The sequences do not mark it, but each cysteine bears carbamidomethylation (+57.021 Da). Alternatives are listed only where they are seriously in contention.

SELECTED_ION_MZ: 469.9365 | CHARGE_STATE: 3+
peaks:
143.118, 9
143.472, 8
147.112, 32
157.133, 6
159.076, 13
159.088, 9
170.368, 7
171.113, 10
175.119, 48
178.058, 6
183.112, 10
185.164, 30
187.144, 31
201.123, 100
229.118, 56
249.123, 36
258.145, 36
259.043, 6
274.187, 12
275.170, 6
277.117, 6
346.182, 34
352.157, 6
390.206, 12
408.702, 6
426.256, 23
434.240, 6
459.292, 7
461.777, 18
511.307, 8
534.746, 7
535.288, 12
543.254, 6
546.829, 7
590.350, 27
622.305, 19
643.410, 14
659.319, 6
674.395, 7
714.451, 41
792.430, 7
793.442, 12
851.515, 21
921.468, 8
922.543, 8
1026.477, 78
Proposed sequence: VESAVAHALAALQK, probability 0.99
Mods: none
Molecular formula: C62H106N18O19
Monoisotopic mass: 1406.7882 Da
Precursor mass error: -0.3 ppm
Explained intensity: 50%
Cleavages seen: 10 of 13
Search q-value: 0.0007
Protein match: Methylcrotonoyl-CoA carboxylase subunit alpha, mitochondrial (mccc-1, O45430)
Position in protein: 476-489
Peak assignments:
143.12,int. AV-CO
147.11,y1
159.08,int. SA
171.11,int. AV
201.12,a2
229.12,b2
258.15,y2-NH3
275.17,y2
426.26,y8++
459.29,y4
461.78,y9++
511.31,y10++
546.83,y11++
590.35,y12++
643.41,y6
714.45,y7
851.52,y8
922.54,y9

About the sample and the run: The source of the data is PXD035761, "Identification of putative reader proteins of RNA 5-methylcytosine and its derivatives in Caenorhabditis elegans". Organism(s): Caenorhabditis elegans. Sample conditions: material: whole worm lysate, RNA bait pulldown; time: gravid adult; medium: NGM plates with E. coli HB101. The peptides come from proteins digested with trypsin. Recorded on Q Exactive. Processing: isotope clusters collapsed and converted to charge 1; other peaks left as measured.